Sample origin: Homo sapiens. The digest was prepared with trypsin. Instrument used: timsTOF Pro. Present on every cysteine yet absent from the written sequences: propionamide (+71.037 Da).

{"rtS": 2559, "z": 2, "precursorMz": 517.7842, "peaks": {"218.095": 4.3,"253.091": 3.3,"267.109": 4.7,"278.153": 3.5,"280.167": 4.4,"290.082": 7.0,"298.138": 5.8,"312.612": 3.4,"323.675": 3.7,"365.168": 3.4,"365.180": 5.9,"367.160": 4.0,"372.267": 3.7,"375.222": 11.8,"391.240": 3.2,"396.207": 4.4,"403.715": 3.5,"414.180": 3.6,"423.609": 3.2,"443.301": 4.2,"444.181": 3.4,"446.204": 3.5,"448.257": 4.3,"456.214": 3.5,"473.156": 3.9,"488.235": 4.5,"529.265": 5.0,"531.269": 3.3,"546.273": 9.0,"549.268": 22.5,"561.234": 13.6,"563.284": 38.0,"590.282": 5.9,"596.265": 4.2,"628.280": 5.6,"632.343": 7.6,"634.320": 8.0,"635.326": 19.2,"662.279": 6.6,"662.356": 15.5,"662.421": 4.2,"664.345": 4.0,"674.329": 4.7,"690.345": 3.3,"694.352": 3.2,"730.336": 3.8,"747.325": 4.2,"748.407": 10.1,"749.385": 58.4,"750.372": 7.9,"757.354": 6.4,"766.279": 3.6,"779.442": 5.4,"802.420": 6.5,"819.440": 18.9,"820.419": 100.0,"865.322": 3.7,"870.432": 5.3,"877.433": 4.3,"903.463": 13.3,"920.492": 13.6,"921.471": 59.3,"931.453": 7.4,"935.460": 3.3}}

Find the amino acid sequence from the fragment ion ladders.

Since the precursor at m/z 517.7842 has charge 2+, its neutral mass is 1033.554 Da.

We read the y series from the C-terminus, starting from water plus a proton (19.018):
y? 375.222: +356.204 = residues not identified by this step
y? 549.268: +174.046 = C(+71.04)
y? 662.356: +113.088 = L/I
y? 749.385: +87.029 = S
y? 820.419: +71.034 = A
y? 921.471: +101.052 = T
Whole peptide (MH+) minus the last y ion: 113.09 = L/I

The steps fix LTASLC<gap 356.204>, where a mass stands for residues that they leave open. Any L could be I.

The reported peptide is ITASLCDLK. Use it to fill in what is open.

356.204 Da is DLK, whose residues add up to 356.206.
Its calculated mass is 1033.548 Da, and the precursor gives 1033.554.

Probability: 0.99
Fragment matches: int. CD = 290.082; y3 = 375.222; int. ASLC = 446.204; y4 = 549.268; y5 = 662.356; y6 = 749.385; b7-18 = 757.354; y7-18 = 802.420; y7 = 820.419; b8-18 = 870.432; y8-18 = 903.463; y8 = 921.471